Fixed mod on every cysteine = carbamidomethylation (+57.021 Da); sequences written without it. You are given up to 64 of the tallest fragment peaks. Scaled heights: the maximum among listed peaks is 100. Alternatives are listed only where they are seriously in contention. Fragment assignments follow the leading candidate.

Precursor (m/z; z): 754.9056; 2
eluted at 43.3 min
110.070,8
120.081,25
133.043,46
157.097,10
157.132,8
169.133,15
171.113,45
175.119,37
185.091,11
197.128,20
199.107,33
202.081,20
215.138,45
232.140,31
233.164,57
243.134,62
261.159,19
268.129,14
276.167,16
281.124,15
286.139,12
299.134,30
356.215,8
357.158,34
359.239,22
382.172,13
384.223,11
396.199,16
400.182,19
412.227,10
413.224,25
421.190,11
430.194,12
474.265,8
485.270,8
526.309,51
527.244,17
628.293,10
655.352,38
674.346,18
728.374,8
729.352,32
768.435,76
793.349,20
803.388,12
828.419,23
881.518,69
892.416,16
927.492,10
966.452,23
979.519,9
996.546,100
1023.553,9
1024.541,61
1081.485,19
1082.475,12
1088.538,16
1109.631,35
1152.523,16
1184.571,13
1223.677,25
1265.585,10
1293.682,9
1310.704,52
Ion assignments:
175.119,y1 +R
276.167,y2 +T
413.224,y3 +H
526.309,y4 +L
655.352,y5 +E
768.435,y6 +L
881.518,y7 +I
996.546,y8 +D
1109.631,y9 +L
1223.677,y10 +N
1310.704,y11 +S
199.107,b2 +TP
286.139,b3 +S
400.182,b4 +N
628.293,b6 +LD
396.199,y3-NH3
979.519,y8-NH3
1293.682,y11-NH3
268.129,b3-H2O
382.172,b4-H2O
171.113,a2
157.097,int. PS-CO
185.091,int. PS
202.081,int. SN
215.138,int. LE-CO
243.134,int. LE
281.124,int. PSN-H2O
299.134,int. PSN
356.215,int. ILE
430.194,int. SNLD
527.244,int. PSNLD
110.070,imm. H
Leading candidate: TPSNLDILELHTR - very high
Modified residues: none; Mass error: -1.9 ppm; Bond coverage: 11 of 12; Neutral mass: 1507.797 Da

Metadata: Experimental condition: run type: standard. Fragmentation technique: HCD. Material: synthetic peptides.